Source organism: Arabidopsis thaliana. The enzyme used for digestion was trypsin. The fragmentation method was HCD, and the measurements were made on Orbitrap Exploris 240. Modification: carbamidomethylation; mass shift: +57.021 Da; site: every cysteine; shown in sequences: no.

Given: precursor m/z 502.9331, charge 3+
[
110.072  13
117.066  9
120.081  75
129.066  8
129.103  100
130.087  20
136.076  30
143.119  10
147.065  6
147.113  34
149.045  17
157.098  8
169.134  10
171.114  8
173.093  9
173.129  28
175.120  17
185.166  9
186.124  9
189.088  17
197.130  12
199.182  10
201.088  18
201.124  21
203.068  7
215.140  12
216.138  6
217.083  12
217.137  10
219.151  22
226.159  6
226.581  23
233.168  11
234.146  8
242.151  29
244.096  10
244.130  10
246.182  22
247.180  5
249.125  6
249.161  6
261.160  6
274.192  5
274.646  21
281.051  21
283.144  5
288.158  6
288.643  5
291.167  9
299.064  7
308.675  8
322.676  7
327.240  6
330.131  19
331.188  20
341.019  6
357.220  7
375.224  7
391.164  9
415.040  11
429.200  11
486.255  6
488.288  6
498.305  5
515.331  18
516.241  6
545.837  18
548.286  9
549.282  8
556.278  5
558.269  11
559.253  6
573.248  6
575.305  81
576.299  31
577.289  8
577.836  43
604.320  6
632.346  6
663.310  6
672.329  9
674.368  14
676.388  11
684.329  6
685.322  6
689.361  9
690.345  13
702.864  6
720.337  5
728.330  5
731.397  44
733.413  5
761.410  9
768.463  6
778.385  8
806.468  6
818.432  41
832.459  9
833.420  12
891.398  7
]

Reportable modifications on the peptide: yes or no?
Nope.

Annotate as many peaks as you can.
147.113 [y1], 246.182 [y2], 375.224 [y3], 575.305 [y5], 288.158 [y5^2], 674.368 [y6], 731.397 [y7], 818.432 [y8], 604.320 [y11^2], 186.124 [b2], 288.643 [b5^2], 689.361 [b6], 833.420 [b8], 129.103 [y1-H2O], 130.087 [y1-NH3], 357.220 [y3-H2O], 486.255 [y4-H2O], 283.144 [b3-NH3], 558.269 [b5-H2O], 559.253 [b5-NH3], 672.329 [b6-NH3], 244.130 [int(SGV)], 330.131 [int(AEE)], 391.164 [int(NEF)], 429.200 [int(VAEE)], 120.081 [F immonium]

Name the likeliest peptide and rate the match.
GKNEFLSGVAEEVK (prob. 99%)